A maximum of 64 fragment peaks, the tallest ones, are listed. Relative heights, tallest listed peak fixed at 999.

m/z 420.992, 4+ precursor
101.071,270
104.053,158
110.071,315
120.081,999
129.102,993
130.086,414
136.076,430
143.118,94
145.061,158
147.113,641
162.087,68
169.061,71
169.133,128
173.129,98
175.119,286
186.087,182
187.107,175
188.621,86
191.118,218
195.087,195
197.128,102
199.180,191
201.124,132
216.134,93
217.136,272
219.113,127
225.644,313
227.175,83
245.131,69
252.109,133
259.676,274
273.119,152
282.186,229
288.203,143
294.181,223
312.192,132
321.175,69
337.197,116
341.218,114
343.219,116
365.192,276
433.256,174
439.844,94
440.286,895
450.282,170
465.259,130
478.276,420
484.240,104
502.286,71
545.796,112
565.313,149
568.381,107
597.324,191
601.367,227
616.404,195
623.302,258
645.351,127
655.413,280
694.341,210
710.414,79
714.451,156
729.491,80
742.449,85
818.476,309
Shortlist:
1) LGHGLLSGQYSKPPVK [confident, 99%]
Modified residues: none
Elemental formula: C77H125N21O21
Share of listed intensity explained: 47%
Bonds covered: 9 of 15
Protein match: Ubiquitin carboxyl-terminal hydrolase 13 (USP13, Q92995)
Ion assignments:
  101.071 immonium Q
  110.071 immonium H
  129.102 y1-18
  130.086 y1-17
  136.076 immonium Y
  143.118 a2
  147.113 y1
  252.109 internal-GHG
  273.119 internal-SGQ
  294.181 internal-PPV
  337.197 a4
  365.192 b4
  440.286 y4
  450.282 a5
  465.259 y8-17(2+)
  478.276 b5
  502.286 y9(2+)
  545.796 y10(2+)
  568.381 y5
  655.413 y6
  818.476 y7

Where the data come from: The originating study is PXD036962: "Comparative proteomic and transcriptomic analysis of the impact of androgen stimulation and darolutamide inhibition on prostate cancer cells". The sample was obtained from Homo sapiens. The sample: strain: VCaP; material: prostate cancer cell line. Digested with trypsin. The peptide ions were fragmented by HCD; the mass spectrometer was Q Exactive Plus.